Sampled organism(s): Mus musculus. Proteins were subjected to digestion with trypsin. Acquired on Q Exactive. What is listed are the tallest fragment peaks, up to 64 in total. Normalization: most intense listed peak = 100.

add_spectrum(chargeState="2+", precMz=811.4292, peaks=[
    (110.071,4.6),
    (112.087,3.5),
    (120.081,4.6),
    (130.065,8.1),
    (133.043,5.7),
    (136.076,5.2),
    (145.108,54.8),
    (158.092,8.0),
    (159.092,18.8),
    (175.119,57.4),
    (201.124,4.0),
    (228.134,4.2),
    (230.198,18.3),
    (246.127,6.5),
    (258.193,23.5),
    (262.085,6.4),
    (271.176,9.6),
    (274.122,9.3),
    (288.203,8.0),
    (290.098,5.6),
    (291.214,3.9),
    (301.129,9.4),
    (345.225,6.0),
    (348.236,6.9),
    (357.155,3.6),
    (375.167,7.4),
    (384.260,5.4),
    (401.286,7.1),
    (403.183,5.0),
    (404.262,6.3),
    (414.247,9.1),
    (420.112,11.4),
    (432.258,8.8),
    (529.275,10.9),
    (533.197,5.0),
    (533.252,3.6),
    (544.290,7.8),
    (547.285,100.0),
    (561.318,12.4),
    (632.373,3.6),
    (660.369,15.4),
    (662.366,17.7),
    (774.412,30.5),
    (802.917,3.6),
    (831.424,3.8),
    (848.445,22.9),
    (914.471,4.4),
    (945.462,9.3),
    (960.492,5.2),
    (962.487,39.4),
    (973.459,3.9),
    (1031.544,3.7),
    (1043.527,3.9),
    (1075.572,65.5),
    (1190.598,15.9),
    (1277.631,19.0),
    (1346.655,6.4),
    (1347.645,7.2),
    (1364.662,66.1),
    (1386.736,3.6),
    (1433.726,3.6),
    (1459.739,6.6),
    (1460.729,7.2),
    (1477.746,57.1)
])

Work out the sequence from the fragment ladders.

With m/z 811.4292 and charge 2+, the precursor has a neutral mass of 1620.844 Da.

y series | from C-terminus | start H2O + H+ (19.018):
y1 175.119: +156.101 = R
y2 288.203: +113.084 = L/I
y3 401.286: +113.083 = L/I
y4 561.318: +160.032 = C(+57.02)
y5 662.366: +101.048 = T
y6 848.445: +186.079 = W
y7 962.487: +114.042 = N
y8 1075.572: +113.085 = L/I
y9 1190.598: +115.026 = D
y10 1277.631: +87.033 = S
y11 1364.662: +87.031 = S
MH+ minus the last y ion: 257.19 = L/I with the terminal +144.10

b ladder, read from the N-terminal end, beginning with a proton (1.007):
b1 258.193: +257.186 = L/I with the terminal +144.10
b2 345.225: +87.032 = S
b3 432.258: +87.033 = S
b4 547.285: +115.027 = D
b5 660.369: +113.084 = L/I
b6 774.412: +114.043 = N
b7 960.492: +186.080 = W

The matching peptide is [iTRAQ4plex]-LSSDINWTC[Carbamidomethyl]LLR; 1620.842 Da is its calculated mass. The masses do not tell L from I, so that choice is not read from the ladders.

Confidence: 99%
Identified fragments:
175.12 → y1
288.20 → y2
401.29 → y3
561.32 → y4
662.37 → y5
848.45 → y6
962.49 → y7
1075.57 → y8
1190.60 → y9
1277.63 → y10
1364.66 → y11
258.19 → b1
345.23 → b2
432.26 → b3
547.29 → b4
660.37 → b5
774.41 → b6
960.49 → b7
158.09 → y1-NH3
271.18 → y2-NH3
384.26 → y3-NH3
544.29 → y4-NH3
831.42 → y6-NH3
945.46 → y7-NH3
1346.66 → y11-H2O
1347.65 → y11-NH3
414.25 → b3-H2O
529.28 → b4-H2O
1043.53 → b8-H2O
230.20 → a1
404.26 → a3
632.37 → a5
802.92 → prec-NH3 2+
228.13 → int IN
246.13 → int C[Carbamidomethyl]L-CO
262.09 → int TC[Carbamidomethyl]
274.12 → int C[Carbamidomethyl]L
290.10 → int SSD
301.13 → int NW
375.17 → int TC[Carbamidomethyl]L
403.18 → int SSDI
112.09 → R-NH3 immonium
133.04 → C(cam) immonium
159.09 → W immonium
145.11 → whole tag